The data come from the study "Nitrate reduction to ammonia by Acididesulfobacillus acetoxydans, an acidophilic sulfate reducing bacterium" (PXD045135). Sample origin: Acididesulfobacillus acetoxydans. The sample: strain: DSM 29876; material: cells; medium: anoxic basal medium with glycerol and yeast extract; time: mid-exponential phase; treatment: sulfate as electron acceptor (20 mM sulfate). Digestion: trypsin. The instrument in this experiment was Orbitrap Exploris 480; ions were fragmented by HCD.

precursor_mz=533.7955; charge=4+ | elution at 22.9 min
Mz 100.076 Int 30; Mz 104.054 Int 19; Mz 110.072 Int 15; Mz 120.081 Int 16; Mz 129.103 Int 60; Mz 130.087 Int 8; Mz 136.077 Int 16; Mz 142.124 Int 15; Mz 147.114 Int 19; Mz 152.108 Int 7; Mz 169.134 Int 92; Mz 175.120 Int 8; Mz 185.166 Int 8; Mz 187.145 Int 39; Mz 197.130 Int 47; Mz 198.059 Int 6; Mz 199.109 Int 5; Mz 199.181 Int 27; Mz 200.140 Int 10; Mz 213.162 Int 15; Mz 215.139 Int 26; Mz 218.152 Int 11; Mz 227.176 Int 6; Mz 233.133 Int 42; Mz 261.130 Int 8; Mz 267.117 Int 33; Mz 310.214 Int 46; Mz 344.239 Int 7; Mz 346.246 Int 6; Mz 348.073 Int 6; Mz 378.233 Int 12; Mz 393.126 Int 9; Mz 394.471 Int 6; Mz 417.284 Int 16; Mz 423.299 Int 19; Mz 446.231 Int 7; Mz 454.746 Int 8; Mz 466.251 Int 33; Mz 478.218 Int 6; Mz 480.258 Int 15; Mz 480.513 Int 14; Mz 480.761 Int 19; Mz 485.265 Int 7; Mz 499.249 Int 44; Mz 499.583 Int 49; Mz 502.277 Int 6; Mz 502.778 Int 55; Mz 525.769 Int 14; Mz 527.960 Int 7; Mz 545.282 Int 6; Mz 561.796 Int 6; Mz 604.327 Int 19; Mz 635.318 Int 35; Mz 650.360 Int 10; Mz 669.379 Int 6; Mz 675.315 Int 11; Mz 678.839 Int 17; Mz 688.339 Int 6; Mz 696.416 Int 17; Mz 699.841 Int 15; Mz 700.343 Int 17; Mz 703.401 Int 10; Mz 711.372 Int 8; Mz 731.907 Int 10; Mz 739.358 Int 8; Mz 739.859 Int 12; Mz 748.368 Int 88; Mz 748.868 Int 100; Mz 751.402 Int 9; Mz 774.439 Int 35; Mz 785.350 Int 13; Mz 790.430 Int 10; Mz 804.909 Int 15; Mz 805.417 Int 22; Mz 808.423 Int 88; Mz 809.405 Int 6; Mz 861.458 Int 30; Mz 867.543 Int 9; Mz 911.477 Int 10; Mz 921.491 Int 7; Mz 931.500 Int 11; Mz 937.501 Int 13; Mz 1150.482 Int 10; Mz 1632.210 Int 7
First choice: LTPVLLPESERADYMAKAK (high, 99%)
Molecular formula: C95H158N24O29S | Monoisotopic mass: 2131.1347 Da | Mass error: +8.5 ppm | Explained intensity: 49% | Species: Acididesulfobacillus acetoxydans | Measured neutral mass: 2131.153 Da
Peaks accounted for: 147.114 (y1); 218.152 (y2); 346.246 (y3); 417.284 (y4); 635.318 (y11^2+); 699.841 (y12^2+); 748.368 (y13^2+); 499.249 (y13^3+); 804.909 (y14^2+); 861.458 (y15^2+); 480.258 (y17^4+); 215.139 (b2); 129.103 (y1-18); 130.087 (y1-17); 200.140 (y2-18); 739.358 (y13-18^2+); 739.859 (y13-17^2+); 197.130 (b2-18); 187.145 (a2); 310.214 (int PVL); 423.299 (int PVLL); 104.054 (Imm-M); 136.077 (Imm-Y); 480.513 (y17^4+ iso1); 480.761 (y17^4+ iso2); 499.583 (y13^3+ iso1); 700.343 (y12^2+ iso1); 748.868 (y13^2+ iso1); 805.417 (y14^2+ iso1)